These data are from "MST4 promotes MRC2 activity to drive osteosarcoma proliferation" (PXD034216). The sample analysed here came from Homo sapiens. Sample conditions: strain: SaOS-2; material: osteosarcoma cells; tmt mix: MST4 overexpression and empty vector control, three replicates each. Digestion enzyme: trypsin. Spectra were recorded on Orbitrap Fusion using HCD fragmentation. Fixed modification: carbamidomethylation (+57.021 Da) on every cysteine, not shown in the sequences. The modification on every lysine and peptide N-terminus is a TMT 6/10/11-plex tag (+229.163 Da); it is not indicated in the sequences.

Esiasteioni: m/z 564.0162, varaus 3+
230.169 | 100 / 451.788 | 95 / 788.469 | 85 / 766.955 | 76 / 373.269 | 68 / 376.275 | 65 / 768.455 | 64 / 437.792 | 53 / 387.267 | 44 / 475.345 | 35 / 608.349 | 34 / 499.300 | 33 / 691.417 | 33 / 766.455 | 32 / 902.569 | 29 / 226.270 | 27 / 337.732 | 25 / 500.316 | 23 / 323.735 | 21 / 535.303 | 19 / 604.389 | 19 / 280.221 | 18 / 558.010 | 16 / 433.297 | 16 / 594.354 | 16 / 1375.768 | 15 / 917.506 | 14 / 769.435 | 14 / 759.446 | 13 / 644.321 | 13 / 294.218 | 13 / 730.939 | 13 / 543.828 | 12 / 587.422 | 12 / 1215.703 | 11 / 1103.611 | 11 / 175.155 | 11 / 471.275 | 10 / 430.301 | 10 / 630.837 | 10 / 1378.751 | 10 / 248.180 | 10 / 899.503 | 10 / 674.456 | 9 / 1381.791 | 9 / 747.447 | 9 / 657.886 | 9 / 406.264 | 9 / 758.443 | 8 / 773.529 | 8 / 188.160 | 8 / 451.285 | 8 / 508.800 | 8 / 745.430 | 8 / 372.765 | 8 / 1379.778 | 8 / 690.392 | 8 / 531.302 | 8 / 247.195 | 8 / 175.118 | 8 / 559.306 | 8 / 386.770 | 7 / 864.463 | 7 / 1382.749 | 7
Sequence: KSVEPSEVK (prob. 0.99)
PTMs: only the fixed ones
Matched intensity: 50%
Cleavages seen: 8 of 8
From protein: Serine/Arginine-related protein 53 (RSRC1, Q96IZ7)
Measured neutral mass: 1689.027 Da
Labelled peaks: 376.275 y1; 475.345 y2; 604.389 y3; 691.417 y4; 788.469 y5; 917.506 y6; 508.800 y7^2; 1103.611 y8; 587.422 b1; 294.218 b1^2; 674.456 b2; 337.732 b2^2; 773.529 b3; 387.267 b3^2; 902.569 b4; 451.788 b4^2; 500.316 b5^2; 543.828 b6^2; 1215.703 b7; 608.349 b7^2; 657.886 b8^2; 899.503 y6-H2O; 558.010 precursor-H2O^3; 230.169 tag ion